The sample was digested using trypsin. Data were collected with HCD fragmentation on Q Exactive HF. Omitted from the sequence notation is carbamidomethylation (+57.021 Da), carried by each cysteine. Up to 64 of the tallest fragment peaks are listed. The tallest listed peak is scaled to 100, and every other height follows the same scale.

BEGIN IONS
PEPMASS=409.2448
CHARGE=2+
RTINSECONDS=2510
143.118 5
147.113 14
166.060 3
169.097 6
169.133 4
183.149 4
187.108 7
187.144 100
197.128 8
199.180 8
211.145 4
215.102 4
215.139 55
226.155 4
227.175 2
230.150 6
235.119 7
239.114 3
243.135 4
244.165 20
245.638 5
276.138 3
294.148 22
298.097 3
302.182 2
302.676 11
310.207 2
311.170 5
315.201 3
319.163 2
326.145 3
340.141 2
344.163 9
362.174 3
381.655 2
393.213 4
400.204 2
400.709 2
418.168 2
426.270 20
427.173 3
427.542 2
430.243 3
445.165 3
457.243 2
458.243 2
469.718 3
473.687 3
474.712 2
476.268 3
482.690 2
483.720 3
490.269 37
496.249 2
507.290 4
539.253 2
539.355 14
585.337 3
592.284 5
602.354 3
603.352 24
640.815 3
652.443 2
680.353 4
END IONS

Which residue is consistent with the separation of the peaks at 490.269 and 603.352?
The observed gap, 113.083, agrees with the residue mass of leucine or isoleucine (L/I), 113.084.

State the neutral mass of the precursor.
First m/z − 1.00728, then × 2: 816.475 Da.

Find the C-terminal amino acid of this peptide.
It is lysine (K).

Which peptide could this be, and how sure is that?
{"TLLPVM(ox)K": "fairly confident"}

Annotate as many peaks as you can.
187.144 a2+; 215.139 b2+; 490.269 y4+; 603.352 y5+; 294.148 y2+; 426.270 y4-CH4SO+; 147.113 y1+; 539.355 y5-CH4SO+; 344.163 int(PVM(ox)); 197.128 b2-H2O+; 199.180 int(LL-CO); 230.150 y2-CH4SO+; 245.638 y4++; 183.149 int(LP-CO); 393.213 y3+; 211.145 int(LP); 276.138 y2-H2O+; 227.175 int(LL); 302.182 y5++; 652.443 y6-CH4SO+

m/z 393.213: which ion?
The m/z 393.213 peak is y3+, meaning the last 3 residues (VMK), charge 1+.

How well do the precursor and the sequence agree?
theoretical_mz=409.2462; error=-3.5 ppm.